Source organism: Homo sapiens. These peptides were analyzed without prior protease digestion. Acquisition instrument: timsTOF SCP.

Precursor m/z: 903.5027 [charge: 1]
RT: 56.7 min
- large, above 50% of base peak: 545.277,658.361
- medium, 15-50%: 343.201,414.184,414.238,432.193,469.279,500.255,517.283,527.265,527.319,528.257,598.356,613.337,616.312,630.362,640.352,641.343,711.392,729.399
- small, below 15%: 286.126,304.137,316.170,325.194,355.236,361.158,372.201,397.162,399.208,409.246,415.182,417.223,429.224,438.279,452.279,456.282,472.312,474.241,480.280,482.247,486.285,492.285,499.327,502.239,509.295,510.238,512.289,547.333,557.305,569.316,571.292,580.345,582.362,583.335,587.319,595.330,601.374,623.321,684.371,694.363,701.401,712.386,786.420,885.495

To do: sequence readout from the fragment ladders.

The precursor m/z of 903.5027 at charge 1+ translates to a neutral mass of 902.495 Da.

The b series is read from the N-terminus and starts from a proton (1.007):
b? 304.137: +303.130 = a gap that fits M(+15.99) + R (order open)
b? 432.193: +128.056 = Q
b? 545.277: +113.084 = L/I
b? 658.361: +113.084 = L/I
b? 729.399: +71.038 = A
b? 786.420: +57.021 = G
From the last b ion up to MH+ less water: 99.07 = V

Putting the steps together: <gap 303.130>QLLAGV. This is not a full sequence. L = Leu or Ile.

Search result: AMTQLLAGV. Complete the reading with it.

- AMT: calculated 303.125, observed 303.130
The whole peptide comes to 902.490 Da, against 902.495 measured.

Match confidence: 98%
Labelled peaks:
* 304.137 = b3
* 343.201 = int. TQL
* 355.236 = int. QLL
* 361.158 = int. MTQ
* 414.184 = b4-H2O
* 415.182 = b4-H2O iso1
* 432.193 = b4
* 456.282 = int. TQLL
* 472.312 = y5
* 474.241 = int. MTQL
* 517.283 = a5
* 527.265 = b5-H2O
* 545.277 = b5
* 630.362 = a6
* 640.352 = b6-H2O
* 658.361 = b6
* 701.401 = a7
* 711.392 = b7-H2O
* 712.386 = b7-H2O iso1
* 729.399 = b7
* 786.420 = b8
* 885.495 = precursor-H2O